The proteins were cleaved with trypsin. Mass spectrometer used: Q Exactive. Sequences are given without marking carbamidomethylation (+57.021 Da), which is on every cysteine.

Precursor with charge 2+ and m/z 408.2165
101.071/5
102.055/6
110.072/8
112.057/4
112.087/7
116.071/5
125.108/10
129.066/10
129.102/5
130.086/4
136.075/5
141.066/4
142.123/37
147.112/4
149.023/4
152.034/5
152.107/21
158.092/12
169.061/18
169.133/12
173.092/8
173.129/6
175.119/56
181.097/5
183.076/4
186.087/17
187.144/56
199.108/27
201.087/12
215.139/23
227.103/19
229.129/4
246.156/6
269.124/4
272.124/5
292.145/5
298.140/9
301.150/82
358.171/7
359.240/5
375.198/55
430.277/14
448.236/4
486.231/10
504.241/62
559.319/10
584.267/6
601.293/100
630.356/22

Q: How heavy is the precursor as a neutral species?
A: Taking the proton mass 1.00728 off the m/z and then multiplying by 2 gives 814.418 Da.

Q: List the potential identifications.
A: LTPEAER
Conf.: strong, 90%
Other contenders: none close

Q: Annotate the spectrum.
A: 102.06: imm(E) | 112.09: imm(R-NH3) | 158.09: y1-NH3 | 173.09: int(EA-CO) | 175.12: y1 | 181.10: int(TP-H2O) | 183.08: int(EA-H2O) | 187.14: a2 | 199.11: int(TP) | 201.09: int(EA) | 215.14: b2 | 227.10: int(PE) | 292.15: y5-H2O++ | 298.14: int(PEA) | 301.15: y5++ | 358.17: y3-NH3 | 375.20: y3 | 486.23: y4-H2O | 504.24: y4 | 584.27: y5-NH3 | 601.29: y5

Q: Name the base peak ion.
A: The peak at m/z 601.293 comes from y5, that is, the last 5 residues (PEAER), charge 1+.

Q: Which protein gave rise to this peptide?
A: Nitrogen assimilation regulatory protein (Synpcc7942_1527, Q31N12), residues 347 to 353.